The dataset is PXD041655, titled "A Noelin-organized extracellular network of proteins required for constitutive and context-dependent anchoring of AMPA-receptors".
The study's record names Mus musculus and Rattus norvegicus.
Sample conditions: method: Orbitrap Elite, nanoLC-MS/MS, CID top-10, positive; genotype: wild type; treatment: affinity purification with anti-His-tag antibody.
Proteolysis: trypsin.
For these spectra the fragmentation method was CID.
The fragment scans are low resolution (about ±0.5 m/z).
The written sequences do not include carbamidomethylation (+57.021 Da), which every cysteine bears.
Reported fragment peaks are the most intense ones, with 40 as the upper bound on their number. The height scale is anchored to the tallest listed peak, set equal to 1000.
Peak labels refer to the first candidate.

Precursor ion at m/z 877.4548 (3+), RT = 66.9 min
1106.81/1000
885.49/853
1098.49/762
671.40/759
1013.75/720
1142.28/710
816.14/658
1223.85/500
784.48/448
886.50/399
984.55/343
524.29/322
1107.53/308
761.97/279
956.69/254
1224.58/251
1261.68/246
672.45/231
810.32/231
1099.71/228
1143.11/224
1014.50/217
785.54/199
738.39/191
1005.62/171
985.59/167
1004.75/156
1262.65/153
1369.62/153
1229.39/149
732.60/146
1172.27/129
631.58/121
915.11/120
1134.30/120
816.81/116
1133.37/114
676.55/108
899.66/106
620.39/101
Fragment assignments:
- y4, 524.29
- y10^2, 631.58
- y5, 671.40
- y5+i, 672.45
- y12^2, 738.39
- y19^3, 761.97
- y6, 784.48
- y6+i, 785.54
- y20^3, 816.14
- y7, 885.49
- y7+i, 886.50
- y15^2, 899.66
- b16-H2O^2, 915.11
- y16^2, 956.69
- y8, 984.55
- y8+i, 985.59
- y17^2, 1013.75
- y9, 1098.49
- y18^2, 1106.81
- y19^2, 1142.28
- b20^2, 1172.27
- y20^2, 1223.85
- y10, 1261.68
- y10+i, 1262.65
- b12, 1369.62
Call: ALYAWNNGHQTLYNVTLFHVIR - 99%
Modifications: none; Formula: C123H180N34O31; Monoisotopic mass: 2629.3554 Da; Error: -4.9 ppm; Explained intensity: 79%; Bonds covered: 15 of 21; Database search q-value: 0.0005; Stretches of unproven order: A1-L2, G8-Q10, T11-L12, H19-V20, I21-R22